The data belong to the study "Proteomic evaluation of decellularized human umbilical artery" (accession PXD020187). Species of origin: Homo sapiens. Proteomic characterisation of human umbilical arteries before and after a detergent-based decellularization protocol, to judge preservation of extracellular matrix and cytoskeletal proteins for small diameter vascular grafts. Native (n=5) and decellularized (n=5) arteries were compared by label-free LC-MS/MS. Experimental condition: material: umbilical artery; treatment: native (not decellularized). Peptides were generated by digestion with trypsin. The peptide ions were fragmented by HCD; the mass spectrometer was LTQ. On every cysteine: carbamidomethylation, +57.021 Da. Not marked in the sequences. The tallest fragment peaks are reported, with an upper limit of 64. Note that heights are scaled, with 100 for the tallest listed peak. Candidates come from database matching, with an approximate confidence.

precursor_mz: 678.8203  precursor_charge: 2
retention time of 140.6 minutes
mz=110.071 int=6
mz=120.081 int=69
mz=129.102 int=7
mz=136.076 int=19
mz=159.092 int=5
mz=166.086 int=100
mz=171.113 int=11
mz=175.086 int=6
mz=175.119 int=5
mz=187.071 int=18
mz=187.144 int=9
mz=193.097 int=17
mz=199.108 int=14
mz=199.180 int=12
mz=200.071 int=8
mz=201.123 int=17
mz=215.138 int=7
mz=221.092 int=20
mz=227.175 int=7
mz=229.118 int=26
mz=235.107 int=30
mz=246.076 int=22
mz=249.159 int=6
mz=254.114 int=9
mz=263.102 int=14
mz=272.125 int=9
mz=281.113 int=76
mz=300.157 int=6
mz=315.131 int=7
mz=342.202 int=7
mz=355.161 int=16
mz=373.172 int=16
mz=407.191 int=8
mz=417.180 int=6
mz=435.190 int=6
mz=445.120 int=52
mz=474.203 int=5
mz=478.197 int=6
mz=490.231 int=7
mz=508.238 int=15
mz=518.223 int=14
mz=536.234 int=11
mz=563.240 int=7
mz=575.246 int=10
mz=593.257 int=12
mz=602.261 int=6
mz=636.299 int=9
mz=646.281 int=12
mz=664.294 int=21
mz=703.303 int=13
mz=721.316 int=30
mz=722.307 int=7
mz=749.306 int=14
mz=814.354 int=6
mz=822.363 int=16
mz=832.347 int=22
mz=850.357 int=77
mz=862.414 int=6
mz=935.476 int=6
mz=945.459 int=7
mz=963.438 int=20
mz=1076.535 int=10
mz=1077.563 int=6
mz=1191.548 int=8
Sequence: TPSSYGAGELLDF
Estimated probability: 99%
Chemical formula: C61H89N13O22
Calculated monoisotopic mass: 1355.6245 Da
Mass error: +1.1 ppm
Cleavages seen: 10 of 12
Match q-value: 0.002
Precursor neutral mass: 1355.626 Da
Ion assignments:
mz=110.071 int=6 unassigned
mz=120.081 int=69 immonium F
mz=129.102 int=7 unassigned
mz=136.076 int=19 immonium Y
mz=159.092 int=5 unassigned
mz=166.086 int=100 y1
mz=171.113 int=11 a2
mz=175.086 int=6 unassigned
mz=175.119 int=5 unassigned
mz=187.071 int=18 internal GE
mz=187.144 int=9 unassigned
mz=193.097 int=17 internal YG-CO
mz=199.108 int=14 b2
mz=199.180 int=12 internal LL-CO
mz=200.071 int=8 unassigned
mz=201.123 int=17 internal LD-CO
mz=215.138 int=7 unassigned
mz=221.092 int=20 internal YG
mz=227.175 int=7 internal LL
mz=229.118 int=26 internal LD
mz=235.107 int=30 unassigned
mz=246.076 int=22 unassigned
mz=249.159 int=6 unassigned
mz=254.114 int=9 internal PSS-H2O
mz=263.102 int=14 y2-H2O
mz=272.125 int=9 internal PSS
mz=281.113 int=76 y2
mz=300.157 int=6 internal GEL
mz=315.131 int=7 internal GAGE
mz=342.202 int=7 internal LLD
mz=355.161 int=16 b4-H2O
mz=373.172 int=16 b4
mz=407.191 int=8 unassigned
mz=417.180 int=6 unassigned
mz=435.190 int=6 internal PSSY
mz=445.120 int=52 unassigned
mz=474.203 int=5 unassigned
mz=478.197 int=6 unassigned
mz=490.231 int=7 unassigned
mz=508.238 int=15 a5
mz=518.223 int=14 b5-H2O
mz=536.234 int=11 b5
mz=563.240 int=7 unassigned
mz=575.246 int=10 b6-H2O
mz=593.257 int=12 b6
mz=602.261 int=6 unassigned
mz=636.299 int=9 a7
mz=646.281 int=12 b7-H2O
mz=664.294 int=21 b7
mz=703.303 int=13 b8-H2O
mz=721.316 int=30 b8
mz=722.307 int=7 unassigned
mz=749.306 int=14 unassigned
mz=814.354 int=6 unassigned
mz=822.363 int=16 a9
mz=832.347 int=22 b9-H2O
mz=850.357 int=77 b9
mz=862.414 int=6 unassigned
mz=935.476 int=6 unassigned
mz=945.459 int=7 unassigned
mz=963.438 int=20 b10
mz=1076.535 int=10 b11
mz=1077.563 int=6 unassigned
mz=1191.548 int=8 b12